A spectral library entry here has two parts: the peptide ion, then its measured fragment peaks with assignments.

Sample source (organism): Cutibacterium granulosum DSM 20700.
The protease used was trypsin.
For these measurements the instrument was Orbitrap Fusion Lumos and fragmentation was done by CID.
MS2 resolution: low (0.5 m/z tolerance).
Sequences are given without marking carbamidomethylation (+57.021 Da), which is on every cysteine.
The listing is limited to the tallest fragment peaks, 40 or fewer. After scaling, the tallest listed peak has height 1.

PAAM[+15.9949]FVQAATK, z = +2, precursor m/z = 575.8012
169.09,0.18 = b2 | 240.16,0.25 = b3 | 248.14,0.28 = y2 | 319.22,0.16 = y3 | 323.25,0.11 | 387.15,0.47 = b4 | 390.27,0.38 = y4 | 470.22,0.17 | 491.47,0.16 | 501.26,0.11 = y5-NH3
518.29,0.45 = y5 | 527.44,0.14 = y10++ | 532.49,0.19 | 534.25,0.29 = b5 | 535.11,0.18 | 544.04,0.89 | 544.89,0.11 | 553.62,0.20 | 557.49,0.19 | 558.26,0.28
567.01,0.82 = prec-H2O++ | 569.40,0.11 | 617.45,0.62 = y6 | 618.36,0.12 = y6 M+1 | 633.34,0.29 = b6 | 676.33,0.11 | 761.43,0.23 = b7 | 764.48,0.81 = y7 | 765.45,0.28 = y7 M+1 | 780.44,0.12
832.49,0.16 = b8 | 903.44,0.22 = b9 | 911.54,0.46 = y8 | 912.52,0.16 = y8 M+1 | 918.62,0.14 | 982.59,1.00 = y9 | 983.52,0.51 = y9 M+1 | 1004.62,0.12 = b10 | 1053.67,0.23 = y10 | 1054.54,0.15 = y10 M+1
Conf.: 99%

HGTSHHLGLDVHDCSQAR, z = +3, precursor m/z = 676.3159
237.09,0.15 | 437.26,0.24 = y7++ | 461.20,0.17 = y4 | 486.86,1.00 = y8++ | 487.81,0.14 | 520.26,0.11 = b5 | 528.30,0.31 = b10++ | 563.39,0.11 | 580.15,0.13 | 621.29,0.56 = y5
622.26,0.16 = y5 M+1 | 629.50,0.30 = y11++ | 630.73,0.19 | 632.91,0.20 | 635.42,0.11 | 639.23,0.14 = b6-H2O | 646.50,0.18 = b12++ | 650.63,0.28 | 657.22,0.31 = b6 | 658.55,0.43
659.33,0.21 | 664.79,0.24 | 667.38,0.57 | 668.22,0.19 | 670.46,0.32 = prec-H2O+++ | 736.30,0.84 = y6 | 737.36,0.20 = y6 M+1 | 738.34,0.11 | 770.53,0.15 = b7 | 866.69,0.14 = y15++
873.39,0.32 = y7 | 874.28,0.15 = y7 M+1 | 917.28,0.14 = y16++ | 936.89,0.13 | 945.62,0.40 = y17++ | 972.48,0.15 = y8 | 1055.63,0.58 = b10 | 1056.63,0.26 = b10 M+1 | 1057.48,0.11 | 1154.69,0.15 = b11
Conf.: 99%

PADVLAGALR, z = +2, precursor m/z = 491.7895
169.14,0.12 = b2 | 217.11,0.14 | 235.09,0.15 | 263.09,0.31 | 284.13,0.56 = b3 | 288.24,0.08 = y2 | 334.16,0.13 | 355.23,0.40 = a4 | 359.29,0.08 = y3 | 383.22,0.65 = b4
384.23,0.08 = b4 M+1 | 387.25,0.10 | 405.27,0.10 | 416.31,0.77 = y4 | 417.29,0.12 = y4 M+1 | 433.22,0.08 | 450.30,0.08 | 468.35,0.13 = a5 | 482.89,0.09 = prec-H2O++ | 487.34,0.88 = y5
488.30,0.11 = y5 M+1 | 496.32,0.11 = b5 | 521.91,0.42 | 567.31,0.39 = b6 | 568.29,0.09 = b6 M+1 | 571.41,0.22 | 600.42,1.00 = y6 | 601.35,0.24 = y6 M+1 | 606.92,0.91 | 612.38,0.21
664.44,0.34 | 699.50,0.21 = y7 | 700.45,0.07 = y7 M+1 | 725.49,0.07 | 750.47,0.09 | 796.56,0.07 = y8-H2O | 814.52,0.62 = y8 | 815.49,0.21 = y8 M+1 | 885.55,0.11 = y9 | 886.55,0.08
Conf.: 99%